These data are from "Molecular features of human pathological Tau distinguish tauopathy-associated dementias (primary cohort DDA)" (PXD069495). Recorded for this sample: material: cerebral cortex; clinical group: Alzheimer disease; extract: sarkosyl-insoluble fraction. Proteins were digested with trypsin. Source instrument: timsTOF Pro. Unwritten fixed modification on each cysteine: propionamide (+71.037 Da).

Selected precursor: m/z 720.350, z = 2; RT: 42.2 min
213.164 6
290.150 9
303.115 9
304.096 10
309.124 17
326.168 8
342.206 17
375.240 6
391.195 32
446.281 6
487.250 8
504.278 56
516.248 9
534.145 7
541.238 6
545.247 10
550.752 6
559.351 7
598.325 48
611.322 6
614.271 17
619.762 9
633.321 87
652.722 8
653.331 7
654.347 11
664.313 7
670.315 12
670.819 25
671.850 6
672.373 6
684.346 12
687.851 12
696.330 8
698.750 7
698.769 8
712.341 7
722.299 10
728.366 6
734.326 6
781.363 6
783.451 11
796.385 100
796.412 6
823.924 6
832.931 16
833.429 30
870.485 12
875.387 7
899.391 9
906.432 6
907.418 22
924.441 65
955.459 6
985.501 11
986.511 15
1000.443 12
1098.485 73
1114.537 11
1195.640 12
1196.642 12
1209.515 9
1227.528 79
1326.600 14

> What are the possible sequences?
* LVECQYELTDR (prob. 0.99)

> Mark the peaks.
- 290.150: y2
- 303.115: int. CQ
- 304.096: int. EC
- 342.206: b3
- 391.195: y3
- 487.250: y4-NH3
- 504.278: y4
- 516.248: b4
- 541.238: y8-NH3 2+
- 614.271: y9 2+
- 633.321: y5
- 796.385: y6
- 906.432: y7-H2O
- 907.418: y7-NH3
- 924.441: y7
- 1098.485: y8
- 1209.515: y9-H2O
- 1227.528: y9
- 1326.600: y10
Further peaks fit a co-eluting peptide: DQPLDSSHIASIR (2+, m/z 719.87): y7 783.451, y8 870.485, y9 985.501, y11 1195.640